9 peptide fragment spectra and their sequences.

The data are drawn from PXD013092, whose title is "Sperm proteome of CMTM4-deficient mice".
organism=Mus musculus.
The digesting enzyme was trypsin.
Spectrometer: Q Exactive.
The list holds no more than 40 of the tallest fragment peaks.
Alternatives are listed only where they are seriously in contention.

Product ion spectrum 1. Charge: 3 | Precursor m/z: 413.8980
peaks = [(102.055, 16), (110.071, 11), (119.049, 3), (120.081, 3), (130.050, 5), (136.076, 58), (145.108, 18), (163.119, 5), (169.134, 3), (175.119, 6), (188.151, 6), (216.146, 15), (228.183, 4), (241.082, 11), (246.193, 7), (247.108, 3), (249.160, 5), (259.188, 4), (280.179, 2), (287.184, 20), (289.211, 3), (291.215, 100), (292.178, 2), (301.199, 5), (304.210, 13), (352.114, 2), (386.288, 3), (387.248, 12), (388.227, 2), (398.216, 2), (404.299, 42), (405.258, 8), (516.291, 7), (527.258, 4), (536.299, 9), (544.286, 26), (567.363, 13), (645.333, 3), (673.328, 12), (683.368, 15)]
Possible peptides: {"[iTRAQ4plex]-AAQEEYIK[iTRAQ4plex]": "high"}
Precursor mass error: -2.3 ppm
Share of listed intensity explained: 74%
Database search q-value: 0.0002
Observed mass: 1238.672 Da
What each peak is:
Imm-E: 102.055
Imm-Y: 136.076
whole tag: 145.108
a1: 188.151
b1: 216.146
a2: 259.188
b2: 287.184
y1: 291.215
y2-H2O: 386.288
a3: 387.248
b3-NH3: 398.216
y2: 404.299
a4: 516.291
b4-NH3: 527.258
b4: 544.286
y3: 567.363
a5: 645.333
b5: 673.328

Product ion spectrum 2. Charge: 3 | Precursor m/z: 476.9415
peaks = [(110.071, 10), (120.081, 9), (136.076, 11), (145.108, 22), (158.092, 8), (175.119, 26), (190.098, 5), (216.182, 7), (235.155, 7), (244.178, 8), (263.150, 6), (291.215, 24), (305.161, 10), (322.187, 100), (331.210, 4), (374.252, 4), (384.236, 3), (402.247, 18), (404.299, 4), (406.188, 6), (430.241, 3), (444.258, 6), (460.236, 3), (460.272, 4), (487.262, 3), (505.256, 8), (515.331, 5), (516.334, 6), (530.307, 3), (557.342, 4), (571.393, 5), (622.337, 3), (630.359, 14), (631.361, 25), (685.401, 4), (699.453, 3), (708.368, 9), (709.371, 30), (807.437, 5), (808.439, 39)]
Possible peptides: {"[iTRAQ4plex]-NM[Oxidation]VPQQALVIR": "fairly high"}
Precursor mass error: -1.0 ppm
Share of listed intensity explained: 16%
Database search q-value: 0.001
Observed mass: 1427.803 Da
What each peak is:
whole tag: 145.108
y1-NH3: 158.092
y1: 175.119
b2: 406.188
b3: 505.256
y5: 571.393
y6: 699.453

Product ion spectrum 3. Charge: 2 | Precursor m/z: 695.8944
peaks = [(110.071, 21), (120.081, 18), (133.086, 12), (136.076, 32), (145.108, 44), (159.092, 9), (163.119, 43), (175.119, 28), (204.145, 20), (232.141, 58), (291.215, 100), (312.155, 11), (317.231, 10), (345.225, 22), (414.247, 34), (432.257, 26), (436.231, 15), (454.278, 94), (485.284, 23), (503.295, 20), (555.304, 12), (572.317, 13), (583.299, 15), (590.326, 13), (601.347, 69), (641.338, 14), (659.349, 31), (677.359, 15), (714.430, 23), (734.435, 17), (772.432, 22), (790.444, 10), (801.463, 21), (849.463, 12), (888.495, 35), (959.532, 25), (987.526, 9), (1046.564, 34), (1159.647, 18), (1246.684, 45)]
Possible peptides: {"[iTRAQ4plex]-SLSASSLFYK[iTRAQ4plex]": "high"}
Precursor mass error: -0.4 ppm
Share of listed intensity explained: 76%
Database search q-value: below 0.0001
Observed mass: 1389.774 Da
What each peak is:
Imm-F: 120.081
Imm-Y: 136.076
whole tag: 145.108
a1: 204.145
b1: 232.141
y1: 291.215
a2: 317.231
b2: 345.225
b3-H2O: 414.247
b3: 432.257
y2: 454.278
b4-H2O: 485.284
b4: 503.295
b5-H2O: 572.317
b5: 590.326
y3: 601.347
b6-H2O: 659.349
b6: 677.359
y4: 714.430
b7-H2O: 772.432
b7: 790.444
y5: 801.463
y6: 888.495
y7: 959.532
y8: 1046.564
y9: 1159.647

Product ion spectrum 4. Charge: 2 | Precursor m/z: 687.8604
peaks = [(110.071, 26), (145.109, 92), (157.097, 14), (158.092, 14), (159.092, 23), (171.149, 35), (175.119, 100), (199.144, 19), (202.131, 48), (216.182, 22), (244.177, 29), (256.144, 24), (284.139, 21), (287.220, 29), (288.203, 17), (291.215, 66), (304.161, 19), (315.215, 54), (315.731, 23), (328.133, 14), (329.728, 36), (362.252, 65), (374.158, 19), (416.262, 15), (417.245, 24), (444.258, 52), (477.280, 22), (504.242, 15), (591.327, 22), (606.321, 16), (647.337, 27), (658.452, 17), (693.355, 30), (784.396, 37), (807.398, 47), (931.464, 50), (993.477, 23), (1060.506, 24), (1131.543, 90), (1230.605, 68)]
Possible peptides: {"[iTRAQ4plex]-VAEFHTELER": "high"}
Precursor mass error: +0.1 ppm
Share of listed intensity explained: 52%
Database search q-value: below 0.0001
Observed mass: 1373.706 Da
What each peak is:
Imm-H: 110.071
whole tag: 145.109
y1-NH3: 158.092
y1: 175.119
a1: 216.182
b1: 244.177
a2: 287.220
y2: 304.161
b2: 315.215
a3: 416.262
y3: 417.245
b3: 444.258
b4: 591.327
y5: 647.337
y6: 784.396
y7: 931.464
y8: 1060.506
y9: 1131.543

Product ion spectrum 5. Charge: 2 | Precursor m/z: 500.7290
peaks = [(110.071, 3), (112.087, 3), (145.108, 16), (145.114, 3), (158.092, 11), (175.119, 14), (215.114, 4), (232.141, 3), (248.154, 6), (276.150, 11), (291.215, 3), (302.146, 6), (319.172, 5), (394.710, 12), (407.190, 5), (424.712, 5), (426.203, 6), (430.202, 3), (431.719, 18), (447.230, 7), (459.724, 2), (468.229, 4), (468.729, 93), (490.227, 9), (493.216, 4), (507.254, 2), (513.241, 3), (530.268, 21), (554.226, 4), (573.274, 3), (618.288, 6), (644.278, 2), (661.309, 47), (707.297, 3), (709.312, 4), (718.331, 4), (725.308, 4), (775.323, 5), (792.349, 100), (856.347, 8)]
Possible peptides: {"[iTRAQ4plex]-MMM[Oxidation]QSGR": "fairly high"}
Precursor mass error: +1.3 ppm
Share of listed intensity explained: 59%
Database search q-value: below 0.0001
Observed mass: 999.443 Da
What each peak is:
Imm-R-NH3: 112.087
whole tag: 145.108
y1-NH3: 158.092
y1: 175.119
y2-NH3: 215.114
y2: 232.141
a1: 248.154
b1: 276.150
y3-NH3: 302.146
y3: 319.172
b2: 407.190
y4-NH3: 430.202
y4: 447.230
precursor-CH4SO++: 468.729
b3-CH4SO: 490.227
y5-CH4SO: 530.268
b3: 554.226
b4-CH4SO: 618.288
y6-CH4SO: 661.309
y6-H2O: 707.297
y6: 725.308

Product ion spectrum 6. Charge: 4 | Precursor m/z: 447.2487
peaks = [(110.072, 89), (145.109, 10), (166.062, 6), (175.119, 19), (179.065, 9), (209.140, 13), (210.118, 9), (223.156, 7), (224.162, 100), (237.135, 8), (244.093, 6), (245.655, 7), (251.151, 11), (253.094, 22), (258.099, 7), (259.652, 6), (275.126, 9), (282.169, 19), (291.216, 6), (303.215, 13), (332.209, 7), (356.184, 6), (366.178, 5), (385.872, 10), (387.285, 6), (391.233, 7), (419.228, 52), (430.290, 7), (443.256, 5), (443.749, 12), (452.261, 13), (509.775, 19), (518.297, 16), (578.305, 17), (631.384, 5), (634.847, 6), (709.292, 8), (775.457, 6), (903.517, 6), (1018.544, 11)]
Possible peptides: {"[iTRAQ4plex]-HHVLHDQNVDK[iTRAQ4plex]R": "high"}
Precursor mass error: +1.1 ppm
Share of listed intensity explained: 86%
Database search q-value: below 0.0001
Observed mass: 1784.966 Da
What each peak is:
Imm-H: 110.072
whole tag: 145.109
y1: 175.119
int HV-CO: 209.140
b2++: 210.118
int LH-CO: 223.156
y2++: 224.162
int HV: 237.135
int DQ: 244.093
int LH: 251.151
int HD: 253.094
b3++: 259.652
b1: 282.169
int LHD: 366.178
y8+++: 385.872
a2: 391.233
b2: 419.228
y2-NH3: 430.290
y6-H2O++: 443.256
y6-NH3++: 443.749
y6++: 452.261
y7++: 509.775
b3: 518.297
y8++: 578.305
b4: 631.384
y9++: 634.847
y5: 775.457
y6: 903.517
y7: 1018.544

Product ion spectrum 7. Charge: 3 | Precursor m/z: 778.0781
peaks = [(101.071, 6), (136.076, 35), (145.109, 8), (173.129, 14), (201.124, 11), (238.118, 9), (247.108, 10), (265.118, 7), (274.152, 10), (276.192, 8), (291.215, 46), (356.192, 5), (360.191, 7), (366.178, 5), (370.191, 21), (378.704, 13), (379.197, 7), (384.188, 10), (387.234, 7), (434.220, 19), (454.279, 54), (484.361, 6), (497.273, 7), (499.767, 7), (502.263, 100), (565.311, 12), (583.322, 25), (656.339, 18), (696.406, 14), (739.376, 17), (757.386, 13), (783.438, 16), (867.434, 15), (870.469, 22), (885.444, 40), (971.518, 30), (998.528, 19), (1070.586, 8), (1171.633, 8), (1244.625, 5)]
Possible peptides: {"[iTRAQ4plex]-EIDPGTQLYTVTSSLEYK[iTRAQ4plex]": "high"}
Precursor mass error: +1.5 ppm
Share of listed intensity explained: 84%
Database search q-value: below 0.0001
Observed mass: 2331.212 Da
What each peak is:
Imm-Q: 101.071
Imm-Y: 136.076
whole tag: 145.109
int TV-CO: 173.129
int TV: 201.124
int YT-H2O: 247.108
int YT: 265.118
b1: 274.152
y1: 291.215
int PGTQ: 384.188
b2: 387.234
y2: 454.279
int PGTQL: 497.273
b3: 502.263
y3-H2O: 565.311
y3: 583.322
b5: 656.339
y4: 696.406
b6-H2O: 739.376
b6: 757.386
y5: 783.438
b7-H2O: 867.434
y6: 870.469
b7: 885.444
y7: 971.518
b8: 998.528
y8: 1070.586
y9: 1171.633
b10-H2O: 1244.625

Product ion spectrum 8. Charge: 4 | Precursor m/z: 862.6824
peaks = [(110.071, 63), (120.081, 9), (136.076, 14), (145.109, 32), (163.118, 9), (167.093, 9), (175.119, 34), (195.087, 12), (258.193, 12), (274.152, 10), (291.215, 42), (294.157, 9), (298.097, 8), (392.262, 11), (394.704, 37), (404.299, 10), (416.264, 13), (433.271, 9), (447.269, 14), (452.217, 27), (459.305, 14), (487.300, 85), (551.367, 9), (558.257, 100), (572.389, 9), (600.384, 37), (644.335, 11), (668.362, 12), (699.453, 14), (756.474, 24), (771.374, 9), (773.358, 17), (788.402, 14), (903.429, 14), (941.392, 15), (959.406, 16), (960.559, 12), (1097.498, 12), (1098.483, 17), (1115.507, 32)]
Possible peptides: {"[iTRAQ4plex]-LTGAIVGHVGDGNFHC[Carbamidomethyl]ILLVDPDDAEEQRR": "fairly high"}
Precursor mass error: -3.4 ppm
Share of listed intensity explained: 78%
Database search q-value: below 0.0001
Observed mass: 3446.700 Da
What each peak is:
Imm-H: 110.071
Imm-F: 120.081
whole tag: 145.109
int GH-CO: 167.093
y1: 175.119
int GH: 195.087
b1: 258.193
int VGH: 294.157
int HC[Carbamidomethyl]: 298.097
y6++: 394.704
b3: 416.264
b8++: 447.269
y7++: 452.217
a4: 459.305
b4: 487.300
y9++: 558.257
a5: 572.389
b5: 600.384
b13++: 668.362
b6: 699.453
b7: 756.474
y6-NH3: 771.374
y6: 788.402
y7: 903.429
y9-H2O: 1097.498
y9-NH3: 1098.483
y9: 1115.507

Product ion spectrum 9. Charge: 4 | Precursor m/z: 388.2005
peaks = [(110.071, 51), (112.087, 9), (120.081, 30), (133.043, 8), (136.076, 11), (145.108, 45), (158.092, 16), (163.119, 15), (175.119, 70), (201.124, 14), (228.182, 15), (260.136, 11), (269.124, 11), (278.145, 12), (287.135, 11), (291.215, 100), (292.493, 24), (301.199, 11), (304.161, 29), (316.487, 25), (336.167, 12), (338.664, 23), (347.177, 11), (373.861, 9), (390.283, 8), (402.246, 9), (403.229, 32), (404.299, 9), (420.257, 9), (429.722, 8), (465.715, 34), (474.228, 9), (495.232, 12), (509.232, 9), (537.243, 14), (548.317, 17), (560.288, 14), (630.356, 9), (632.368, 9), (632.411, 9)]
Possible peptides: {"[iTRAQ4plex]-MREDRDSLVER": "high"}
Precursor mass error: -4.6 ppm
Share of listed intensity explained: 41%
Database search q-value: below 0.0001
Observed mass: 1548.773 Da
What each peak is:
Imm-R-NH3: 112.087
whole tag: 145.108
y1-NH3: 158.092
y1: 175.119
b5+++: 278.145
y2-NH3: 287.135
y2: 304.161
b6+++: 316.487
b4++: 338.664
y3: 403.229
b6-NH3++: 465.715
b6++: 474.228
b7-NH3++: 509.232